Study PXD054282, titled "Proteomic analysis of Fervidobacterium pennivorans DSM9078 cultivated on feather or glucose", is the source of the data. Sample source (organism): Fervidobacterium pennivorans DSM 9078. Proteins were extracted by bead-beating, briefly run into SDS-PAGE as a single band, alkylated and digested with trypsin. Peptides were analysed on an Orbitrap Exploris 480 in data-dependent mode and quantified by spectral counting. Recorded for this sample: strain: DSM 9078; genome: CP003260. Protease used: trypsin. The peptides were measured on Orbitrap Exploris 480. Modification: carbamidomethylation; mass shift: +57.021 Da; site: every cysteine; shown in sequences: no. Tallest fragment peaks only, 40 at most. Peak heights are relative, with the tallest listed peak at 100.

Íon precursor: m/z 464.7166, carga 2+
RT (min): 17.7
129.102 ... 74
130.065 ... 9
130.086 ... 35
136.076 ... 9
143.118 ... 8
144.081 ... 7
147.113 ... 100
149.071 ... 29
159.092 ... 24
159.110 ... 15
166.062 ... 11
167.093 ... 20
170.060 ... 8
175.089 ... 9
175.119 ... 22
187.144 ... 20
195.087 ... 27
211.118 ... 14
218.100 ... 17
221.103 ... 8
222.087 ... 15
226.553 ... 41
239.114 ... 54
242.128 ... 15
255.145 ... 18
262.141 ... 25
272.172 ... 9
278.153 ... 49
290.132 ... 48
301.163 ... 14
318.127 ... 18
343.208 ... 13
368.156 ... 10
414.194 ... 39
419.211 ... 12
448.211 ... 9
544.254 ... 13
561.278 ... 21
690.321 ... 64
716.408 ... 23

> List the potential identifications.
THEW[Dioxidation]APR
Assignment confidence: probable

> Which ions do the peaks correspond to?
159.092 imm. W
175.119 y(1)
211.118 a(2)
221.103 b(2)-H2O
239.114 b(2)
255.145 y(2)-NH3
272.172 y(2)
343.208 y(3)
368.156 b(3)
414.194 y(6)²⁺
544.254 y(4)-NH3
561.278 y(4)
690.321 y(5)

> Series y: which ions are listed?
y1, y2, y3, y4, y5 and y6.